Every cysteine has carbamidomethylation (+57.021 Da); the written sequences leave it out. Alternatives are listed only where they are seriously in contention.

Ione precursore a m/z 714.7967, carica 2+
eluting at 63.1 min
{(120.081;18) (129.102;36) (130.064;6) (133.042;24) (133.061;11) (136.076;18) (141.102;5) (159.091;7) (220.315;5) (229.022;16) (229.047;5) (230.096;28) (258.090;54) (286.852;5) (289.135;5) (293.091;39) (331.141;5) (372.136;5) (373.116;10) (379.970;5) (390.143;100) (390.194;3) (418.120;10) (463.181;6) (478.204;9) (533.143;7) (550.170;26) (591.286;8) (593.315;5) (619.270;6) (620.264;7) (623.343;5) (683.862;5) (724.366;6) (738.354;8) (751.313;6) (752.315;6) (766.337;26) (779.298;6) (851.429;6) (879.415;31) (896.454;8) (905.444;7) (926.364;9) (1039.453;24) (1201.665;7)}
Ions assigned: 133.061 (y1 +N), 293.091 (y2 +C), 390.143 (y3 +P), 550.170 (y4 +C), 289.135 (b2 +KC), 619.270 (b5 +CGL), 766.337 (b6 +F), 879.415 (b7 +I), 1039.453 (b8 +C), 372.136 (y3-H2O), 373.116 (y3-NH3), 533.143 (y4-NH3), 851.429 (a7), 230.096 (internal-CP-CO), 258.090 (internal-CP), 331.141 (internal-CGL), 418.120 (internal-CPC), 120.081 (immonium F), 133.042 (immonium C(cam))
Peptide candidates:
#1 KCCGLFICPCN | 99%
Monoisotopic mass: 1427.5818 Da | Share of listed intensity explained: 67% | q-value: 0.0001 | Protein's organism: Homo sapiens

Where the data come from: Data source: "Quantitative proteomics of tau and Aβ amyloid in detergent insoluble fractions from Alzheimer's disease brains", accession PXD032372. Biological source: Homo sapiens. Sample conditions: material: frontal cortex; clinical group: Alzheimer's disease. Digestion enzyme: Lys-N. The measurements used Orbitrap Eclipse as the mass spectrometer and HCD for fragmentation.